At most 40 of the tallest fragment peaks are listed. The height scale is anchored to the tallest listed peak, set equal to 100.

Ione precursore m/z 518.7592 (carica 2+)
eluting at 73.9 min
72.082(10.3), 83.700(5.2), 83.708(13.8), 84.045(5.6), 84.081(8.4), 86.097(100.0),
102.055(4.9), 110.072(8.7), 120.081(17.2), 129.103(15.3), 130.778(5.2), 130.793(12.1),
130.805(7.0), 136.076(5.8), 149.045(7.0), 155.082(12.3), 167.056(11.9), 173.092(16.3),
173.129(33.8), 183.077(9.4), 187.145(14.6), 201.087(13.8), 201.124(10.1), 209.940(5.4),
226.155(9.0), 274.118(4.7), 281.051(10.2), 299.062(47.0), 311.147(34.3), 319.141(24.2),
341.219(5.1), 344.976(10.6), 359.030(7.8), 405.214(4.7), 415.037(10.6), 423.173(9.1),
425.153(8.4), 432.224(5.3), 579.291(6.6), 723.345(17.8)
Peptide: EALGSFIYH
Estimated probability: 99%
Modifications: none
Molecular formula: C49H69N11O14
Calculated mass: 1035.5025 Da
Error: +1.3 ppm
Bonds covered: 5 of 8
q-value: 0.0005
Protein: Integral membrane protein 2C (ITM2C, Q9NQX7)
Residues whose order the peaks leave open: E1-A2, G4-S5, Y8-H9
Fragment assignments:
72.082(10.3) none, 83.700(5.2) none, 83.708(13.8) none, 84.045(5.6) imm. E-18, 84.081(8.4) none, 86.097(100.0) imm. L/I,
102.055(4.9) a1, 110.072(8.7) imm. H, 120.081(17.2) imm. F, 129.103(15.3) none, 130.778(5.2) none, 130.793(12.1) none,
130.805(7.0) none, 136.076(5.8) imm. Y, 149.045(7.0) none, 155.082(12.3) none, 167.056(11.9) none, 173.092(16.3) a2,
173.129(33.8) none, 183.077(9.4) b2-18, 187.145(14.6) none, 201.087(13.8) b2, 201.124(10.1) none, 209.940(5.4) none,
226.155(9.0) none, 274.118(4.7) none, 281.051(10.2) none, 299.062(47.0) none, 311.147(34.3) none, 319.141(24.2) y2,
341.219(5.1) none, 344.976(10.6) none, 359.030(7.8) none, 405.214(4.7) LGSF internal, 415.037(10.6) none, 423.173(9.1) none,
425.153(8.4) none, 432.224(5.3) y3, 579.291(6.6) y4, 723.345(17.8) y6

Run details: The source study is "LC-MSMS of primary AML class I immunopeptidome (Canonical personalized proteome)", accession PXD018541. Derived from Homo sapiens. The sample: material: leukemic blasts; clinical group: acute myeloid leukemia; extract: MHC class I peptides. Digestion enzyme: none used. Measurements were performed with Q Exactive HF as the instrument.